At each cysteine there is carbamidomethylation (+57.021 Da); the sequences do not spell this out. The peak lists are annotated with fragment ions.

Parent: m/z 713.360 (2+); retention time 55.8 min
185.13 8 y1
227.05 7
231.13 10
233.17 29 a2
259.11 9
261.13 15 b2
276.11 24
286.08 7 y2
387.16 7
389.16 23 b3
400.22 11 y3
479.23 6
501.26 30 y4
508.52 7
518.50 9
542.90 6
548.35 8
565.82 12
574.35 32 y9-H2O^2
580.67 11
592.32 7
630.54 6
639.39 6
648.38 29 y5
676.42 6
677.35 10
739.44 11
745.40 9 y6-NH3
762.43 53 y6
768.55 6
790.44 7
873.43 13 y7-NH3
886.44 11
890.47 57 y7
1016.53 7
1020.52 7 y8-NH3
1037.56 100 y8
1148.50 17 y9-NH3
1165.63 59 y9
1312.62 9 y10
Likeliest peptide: IFQFQNFTNTR(+10.01) (near certain)
Calculated mass: 1424.7076 Da
Bond coverage: 10 of 10
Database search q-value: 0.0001
Source protein: Pre-rRNA-processing protein TSR1 homolog (TSR1, Q2NL82)
Protein positions: 527-537

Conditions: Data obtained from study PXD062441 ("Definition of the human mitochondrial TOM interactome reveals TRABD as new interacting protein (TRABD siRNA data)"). Sampled organism(s): Homo sapiens. The sample: strain: HEK293 Flp-In T-REx; material: whole cell lysate; medium: SILAC DMEM high glucose with 10% dialyzed FBS; time: 72 h after siRNA transfection; silac mix: TRABD siRNA versus non-targeting siRNA. For digestion, trypsin was used. Acquisition details: instrument Orbitrap Ascend, fragmentation HCD. Fragment tolerance: 0.5 m/z.